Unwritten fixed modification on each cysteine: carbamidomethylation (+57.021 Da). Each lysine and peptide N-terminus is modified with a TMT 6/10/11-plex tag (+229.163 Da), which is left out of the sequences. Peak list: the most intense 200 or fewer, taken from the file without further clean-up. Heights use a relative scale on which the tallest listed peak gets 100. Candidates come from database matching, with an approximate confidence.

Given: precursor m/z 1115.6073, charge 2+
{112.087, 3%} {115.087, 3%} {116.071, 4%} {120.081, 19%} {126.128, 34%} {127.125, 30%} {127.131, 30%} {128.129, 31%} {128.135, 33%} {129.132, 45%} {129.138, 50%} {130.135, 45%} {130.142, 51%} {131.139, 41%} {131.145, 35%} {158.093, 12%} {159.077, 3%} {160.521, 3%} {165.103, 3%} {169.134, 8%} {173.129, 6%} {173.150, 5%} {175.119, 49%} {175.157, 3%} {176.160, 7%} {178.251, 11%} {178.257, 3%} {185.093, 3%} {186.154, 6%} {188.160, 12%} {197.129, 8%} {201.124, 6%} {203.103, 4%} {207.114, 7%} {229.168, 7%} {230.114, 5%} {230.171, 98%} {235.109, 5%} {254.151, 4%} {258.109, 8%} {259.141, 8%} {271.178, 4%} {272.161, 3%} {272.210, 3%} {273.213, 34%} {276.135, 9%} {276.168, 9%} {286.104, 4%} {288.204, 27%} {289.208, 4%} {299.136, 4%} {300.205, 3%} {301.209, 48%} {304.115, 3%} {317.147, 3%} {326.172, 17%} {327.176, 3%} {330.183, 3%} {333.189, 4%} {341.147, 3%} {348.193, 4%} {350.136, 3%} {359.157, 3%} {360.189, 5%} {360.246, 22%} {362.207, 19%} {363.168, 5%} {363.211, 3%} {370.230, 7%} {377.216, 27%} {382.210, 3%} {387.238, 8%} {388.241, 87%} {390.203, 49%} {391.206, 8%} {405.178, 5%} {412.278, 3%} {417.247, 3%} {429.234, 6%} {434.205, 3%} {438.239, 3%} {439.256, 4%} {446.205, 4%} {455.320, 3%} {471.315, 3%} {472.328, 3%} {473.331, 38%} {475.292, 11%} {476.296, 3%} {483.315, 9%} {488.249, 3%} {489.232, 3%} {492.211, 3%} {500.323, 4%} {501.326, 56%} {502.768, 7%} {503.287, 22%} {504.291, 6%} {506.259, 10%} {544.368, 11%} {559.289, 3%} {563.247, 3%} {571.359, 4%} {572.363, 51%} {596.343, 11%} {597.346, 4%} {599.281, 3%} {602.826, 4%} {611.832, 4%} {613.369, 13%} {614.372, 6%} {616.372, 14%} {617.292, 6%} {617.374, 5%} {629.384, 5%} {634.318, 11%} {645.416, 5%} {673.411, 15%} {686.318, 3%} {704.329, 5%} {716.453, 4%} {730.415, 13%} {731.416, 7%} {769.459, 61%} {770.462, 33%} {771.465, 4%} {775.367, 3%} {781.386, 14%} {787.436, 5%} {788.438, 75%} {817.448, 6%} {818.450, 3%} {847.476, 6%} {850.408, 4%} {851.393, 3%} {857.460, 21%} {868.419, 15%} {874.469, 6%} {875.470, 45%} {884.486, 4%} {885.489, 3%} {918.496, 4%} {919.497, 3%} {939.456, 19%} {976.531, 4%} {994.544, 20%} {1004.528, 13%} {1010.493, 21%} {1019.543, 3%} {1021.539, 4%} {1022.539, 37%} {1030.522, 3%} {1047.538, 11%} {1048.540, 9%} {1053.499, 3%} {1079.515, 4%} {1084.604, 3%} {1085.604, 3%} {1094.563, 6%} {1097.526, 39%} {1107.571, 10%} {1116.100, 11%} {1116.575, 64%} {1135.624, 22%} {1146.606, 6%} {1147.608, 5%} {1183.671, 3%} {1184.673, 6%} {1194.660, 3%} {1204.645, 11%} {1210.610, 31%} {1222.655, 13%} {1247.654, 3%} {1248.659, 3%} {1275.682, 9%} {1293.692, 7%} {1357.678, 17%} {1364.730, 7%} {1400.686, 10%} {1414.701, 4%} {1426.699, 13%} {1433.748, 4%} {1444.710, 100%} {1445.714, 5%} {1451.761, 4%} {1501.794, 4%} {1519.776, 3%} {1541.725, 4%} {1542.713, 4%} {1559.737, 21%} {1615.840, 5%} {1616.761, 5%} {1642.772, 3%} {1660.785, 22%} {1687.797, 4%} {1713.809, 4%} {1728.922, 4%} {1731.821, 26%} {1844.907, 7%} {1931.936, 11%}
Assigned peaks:
175.12	y1
288.20	y2
417.25	y3
613.37	y5
769.46	y7
884.49	y8
1084.60	y10
1183.67	y11
390.20	b1
503.29	b2
616.37	b3
730.42	b4
817.45	b5
918.50	b6
1047.54	b7
1146.61	b8
1247.65	b9
158.09	y1-NH3
271.18	y2-NH3
596.34	y5-NH3
362.21	a1
475.29	a2
1019.54	a7
254.15	internal GVP
326.17	internal PVE
429.23	internal EVTV
439.26	internal PVEI
112.09	immonium R-NH3
230.17	whole tag
126.13	tag reporter
127.13	tag reporter
127.13	tag reporter
128.13	tag reporter
128.14	tag reporter
129.13	tag reporter
129.14	tag reporter
130.14	tag reporter
130.14	tag reporter
131.14	tag reporter
131.15	tag reporter
289.21	y2 13C
327.18	internal PVE 13C
363.21	a1 13C
391.21	b1 13C
476.30	a2 13C
504.29	b2 13C
597.35	y5-NH3 13C
614.37	y5 13C
617.37	b3 13C
731.42	b4 13C
770.46	y7 13C
771.47	y7 13C2
818.45	b5 13C
885.49	y8 13C
919.50	b6 13C
1048.54	b7 13C
1085.60	y10 13C
1147.61	b8 13C
1248.66	b9 13C
Proposed peptides:
1) CILNSTEVTVDGVPVEIR [very high, 99%]
Mods: only the fixed ones
Elemental formula: C93[13C]4H165N24[15N]O32S
Bond coverage: 15 of 17
From protein: Methyltransferase type 12 (Dhaf_4464, B8FVR5)
Position in protein: 309-326
Organism: Desulfitobacterium hafniense
Probably mixed in: ASLATDSFLSAASFQETTR/2 at m/z 1116.58, with y2 276.17, y3 377.22, b2 388.24, b3 501.33, y4 506.26, b4 572.36, y5 634.32, b5 673.41, y6 781.39, b6 788.44, y7 868.42, b7 875.47, y8 939.46, y9 1010.49, b8 1022.54, y10 1097.53, b9 1135.62, y11 1210.61, b10 1222.66, b11 1293.69, y12 1357.68, b12 1364.73, y13 1444.71, b13 1451.76, y14 1559.74, y15 1660.79, y16 1731.82, y17 1844.91, y18 1931.94

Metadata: Derived from Desulfitobacterium hafniense DCB-2. Sample details: strain: DCB-2; material: cells; extract: OFF-Gel peptide fraction; fraction: 01. Digestion protease: trypsin. Tandem mass spectra were obtained on Orbitrap Fusion Lumos by means of HCD fragmentation.